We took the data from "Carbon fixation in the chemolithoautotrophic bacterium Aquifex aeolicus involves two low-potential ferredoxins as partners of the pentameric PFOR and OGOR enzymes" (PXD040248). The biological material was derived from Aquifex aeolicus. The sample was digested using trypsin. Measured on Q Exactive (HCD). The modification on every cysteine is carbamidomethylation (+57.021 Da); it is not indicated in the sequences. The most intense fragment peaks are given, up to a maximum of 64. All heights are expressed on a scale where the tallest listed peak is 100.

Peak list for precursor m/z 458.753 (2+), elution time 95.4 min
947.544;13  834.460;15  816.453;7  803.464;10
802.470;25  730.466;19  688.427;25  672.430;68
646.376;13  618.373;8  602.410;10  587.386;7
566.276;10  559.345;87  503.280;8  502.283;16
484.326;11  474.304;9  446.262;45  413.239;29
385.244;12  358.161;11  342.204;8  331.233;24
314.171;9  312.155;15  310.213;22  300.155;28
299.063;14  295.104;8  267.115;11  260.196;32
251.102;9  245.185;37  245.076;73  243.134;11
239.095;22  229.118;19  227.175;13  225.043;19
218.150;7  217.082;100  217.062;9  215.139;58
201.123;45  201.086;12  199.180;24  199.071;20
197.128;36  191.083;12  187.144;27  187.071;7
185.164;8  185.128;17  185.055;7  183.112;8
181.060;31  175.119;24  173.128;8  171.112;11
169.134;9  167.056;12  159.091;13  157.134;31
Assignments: 260.196: y2 +LK | 331.233: y3 +A | 446.262: y4 +D | 559.345: y5 +I | 672.430: y6 +I | 245.076: b2 +DE | 358.161: b3 +I | 217.082: a2 | 300.155: internal-IDA | 342.204: internal-IID | 413.239: internal-IIDA
Suggested sequence: DEIIDALK
Estimated probability: 0.98
Other contenders: none in contention
Monoisotopic mass: 915.4913 Da | Bonds covered: 5 of 7 | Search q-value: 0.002 | Species: Aquifex aeolicus | Order not shown by the fragments: D1-E2, L7-K8